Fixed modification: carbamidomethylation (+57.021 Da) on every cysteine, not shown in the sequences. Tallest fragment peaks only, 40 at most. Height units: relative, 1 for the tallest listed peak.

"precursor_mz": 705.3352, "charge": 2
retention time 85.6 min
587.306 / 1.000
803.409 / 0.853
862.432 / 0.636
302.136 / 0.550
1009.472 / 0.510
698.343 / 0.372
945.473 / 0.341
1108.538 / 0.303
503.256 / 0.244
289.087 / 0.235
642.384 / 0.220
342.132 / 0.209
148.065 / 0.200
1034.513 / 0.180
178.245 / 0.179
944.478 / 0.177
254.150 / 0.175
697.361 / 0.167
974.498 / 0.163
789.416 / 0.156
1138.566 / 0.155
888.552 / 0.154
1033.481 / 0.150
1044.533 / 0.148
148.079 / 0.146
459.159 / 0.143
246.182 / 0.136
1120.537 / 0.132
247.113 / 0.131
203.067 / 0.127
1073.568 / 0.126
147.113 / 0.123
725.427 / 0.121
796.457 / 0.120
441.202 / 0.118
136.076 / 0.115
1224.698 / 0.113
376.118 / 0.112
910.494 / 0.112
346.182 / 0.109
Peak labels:
147.113  y(1) +K
246.182  y(2) +V
587.306  y(5) +PDE
862.432  y(7) +FQ
1009.472  y(8) +M(ox)
1108.538  y(9) +V
203.067  b(2) +SD
302.136  b(3) +V
697.361  y(6)-H2O
698.343  y(6)-NH3
945.473  y(8)-CH4SO
1044.533  y(9)-CH4SO
247.113  internal VM(ox)
342.132  internal PDE
346.182  internal VVM(ox)
441.202  internal PDEV
Possible identities:
1) SDVVM(ox)FQPDEVK | 99%
Chemical formula: C61H96N14O22S | Monoisotopic mass: 1408.6544 Da | Precursor error: +1.0 ppm | Share of listed intensity explained: 53% | Bond coverage: 7 of 11 | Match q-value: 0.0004 | Taxon: Caenorhabditis elegans | Measured neutral mass: 1408.656 Da

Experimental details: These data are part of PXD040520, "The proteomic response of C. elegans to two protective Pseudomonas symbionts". The biological source of the sample is Caenorhabditis elegans. The study asks how two protective Pseudomonas isolates from the natural C. elegans microbiota change the host proteome. Wild-type worms were raised on peptone-free medium plates with lawns of P. lurida MYb11, P. fluorescens MYb115 or the control E. coli OP50, and were harvested as young adults, with four biological replicates per diet. Sample conditions: material: whole body; genotype: wild type; treatment: Escherichia coli OP50 (control); time: 12 h post L4 (young adult); medium: peptone-free medium plates. Peptides were generated by digestion with trypsin. The instrument was Orbitrap Fusion Lumos, and the fragmentation method was HCD.